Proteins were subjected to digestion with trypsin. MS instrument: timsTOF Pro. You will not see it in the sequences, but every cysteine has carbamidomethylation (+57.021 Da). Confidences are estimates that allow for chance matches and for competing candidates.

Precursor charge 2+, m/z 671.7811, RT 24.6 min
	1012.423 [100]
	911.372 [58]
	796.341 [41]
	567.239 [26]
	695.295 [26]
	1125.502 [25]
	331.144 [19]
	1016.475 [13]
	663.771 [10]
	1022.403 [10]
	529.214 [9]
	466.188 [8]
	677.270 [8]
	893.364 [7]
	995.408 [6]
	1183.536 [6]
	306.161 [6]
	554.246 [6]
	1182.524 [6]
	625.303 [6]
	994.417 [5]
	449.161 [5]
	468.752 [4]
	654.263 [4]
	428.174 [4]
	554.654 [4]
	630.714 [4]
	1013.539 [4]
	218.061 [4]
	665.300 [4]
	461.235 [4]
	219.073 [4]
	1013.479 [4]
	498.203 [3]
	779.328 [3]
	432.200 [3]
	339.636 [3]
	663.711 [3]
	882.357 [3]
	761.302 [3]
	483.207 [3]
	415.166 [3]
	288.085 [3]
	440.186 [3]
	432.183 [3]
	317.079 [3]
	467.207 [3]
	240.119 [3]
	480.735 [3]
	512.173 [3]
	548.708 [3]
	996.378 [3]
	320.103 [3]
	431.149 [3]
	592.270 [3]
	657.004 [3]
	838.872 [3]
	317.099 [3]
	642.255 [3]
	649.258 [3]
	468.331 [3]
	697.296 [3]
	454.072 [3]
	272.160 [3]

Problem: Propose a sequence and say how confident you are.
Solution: CGLTDTQTCMR
Certainty: confident

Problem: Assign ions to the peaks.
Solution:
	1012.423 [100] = y8+
	911.372 [58] = y7+
	796.341 [41] = y6+
	567.239 [26] = y4+
	695.295 [26] = y5+
	1125.502 [25] = y9+
	331.144 [19] = b3+
	1016.475 [13] = unassigned
	663.771 [10] = unassigned
	1022.403 [10] = unassigned
	529.214 [9] = b5-H2O+
	466.188 [8] = y3+
	677.270 [8] = unassigned
	893.364 [7] = y7-H2O+
	995.408 [6] = y8-NH3+
	1183.536 [6] = y10+ iso1
	306.161 [6] = y2+
	554.246 [6] = y9-H2O++
	1182.524 [6] = y10+
	625.303 [6] = unassigned
	994.417 [5] = y8-H2O+
	449.161 [5] = y3-NH3+
	468.752 [4] = unassigned
	654.263 [4] = unassigned
	428.174 [4] = unassigned
	554.654 [4] = unassigned
	630.714 [4] = unassigned
	1013.539 [4] = unassigned
	218.061 [4] = b2+
	665.300 [4] = unassigned
	461.235 [4] = unassigned
	219.073 [4] = unassigned
	1013.479 [4] = unassigned
	498.203 [3] = y8-NH3++
	779.328 [3] = y6-NH3+
	432.200 [3] = unassigned
	339.636 [3] = y5-NH3++
	663.711 [3] = unassigned
	882.357 [3] = unassigned
	761.302 [3] = unassigned
	483.207 [3] = unassigned
	415.166 [3] = unassigned
	288.085 [3] = unassigned
	440.186 [3] = unassigned
	432.183 [3] = b4+
	317.079 [3] = unassigned
	467.207 [3] = unassigned
	240.119 [3] = unassigned
	480.735 [3] = unassigned
	512.173 [3] = unassigned
	548.708 [3] = unassigned
	996.378 [3] = unassigned
	320.103 [3] = unassigned
	431.149 [3] = unassigned
	592.270 [3] = unassigned
	657.004 [3] = unassigned
	838.872 [3] = unassigned
	317.099 [3] = unassigned
	642.255 [3] = unassigned
	649.258 [3] = unassigned
	468.331 [3] = unassigned
	697.296 [3] = unassigned
	454.072 [3] = unassigned
	272.160 [3] = int. GLT

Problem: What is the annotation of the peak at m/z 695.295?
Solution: The ion at m/z 695.295 is y5+, corresponding to the last 5 residues (QTCMR), charge 1+.

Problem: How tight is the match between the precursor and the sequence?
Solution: Compared with the calculated m/z (671.7810), the error amounts to +0.1 ppm.

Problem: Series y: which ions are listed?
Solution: y2, y3, y4, y5, y6, y7, y8, y9 and y10.

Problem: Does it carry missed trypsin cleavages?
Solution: Zero missed sites.